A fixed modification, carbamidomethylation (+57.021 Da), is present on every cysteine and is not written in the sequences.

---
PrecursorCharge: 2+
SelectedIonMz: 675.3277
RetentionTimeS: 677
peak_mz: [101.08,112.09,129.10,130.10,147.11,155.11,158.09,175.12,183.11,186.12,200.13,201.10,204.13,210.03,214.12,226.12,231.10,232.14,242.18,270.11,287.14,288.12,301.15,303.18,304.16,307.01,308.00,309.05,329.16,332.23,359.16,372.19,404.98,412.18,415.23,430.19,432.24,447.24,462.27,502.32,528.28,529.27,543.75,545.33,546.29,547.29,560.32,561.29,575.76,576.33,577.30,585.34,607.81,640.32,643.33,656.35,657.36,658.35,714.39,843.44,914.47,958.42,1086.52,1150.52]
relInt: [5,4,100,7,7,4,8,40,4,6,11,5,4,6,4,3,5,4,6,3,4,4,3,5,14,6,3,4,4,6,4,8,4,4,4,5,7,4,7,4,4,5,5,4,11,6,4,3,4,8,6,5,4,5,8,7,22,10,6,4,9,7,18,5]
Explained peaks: 147.11 (y1+); 1150.52 (y10+); 575.76 (y10++); 372.19 (b4+); 129.10 (y1-H2O+); 585.34 (y5-CH4SO+); 714.39 (y6-CH4SO+); 914.47 (y8-CH4SO+); 1086.52 (y10-CH4SO+); 183.11 (b2-NH3+); 643.33 (precursor-CH4SO++); 112.09 (R-NH3 immonium)
Match: AKGDAEEM[Oxidation]AQRK
Conf.: 90%
Alternative assignments: none
Elemental formula: C53H92N18O21S; Protein match: Band 4.1-like protein 2 (Epb41l2, O70318); Precursor neutral mass: 1348.641 Da

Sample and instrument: Material from Mus musculus was analysed. Conditions of this sample: strain: C57BL/6J; material: retina; extract: global proteome (no glycan enrichment). Proteolysis: trypsin. Which instrument? LTQ Orbitrap Velos.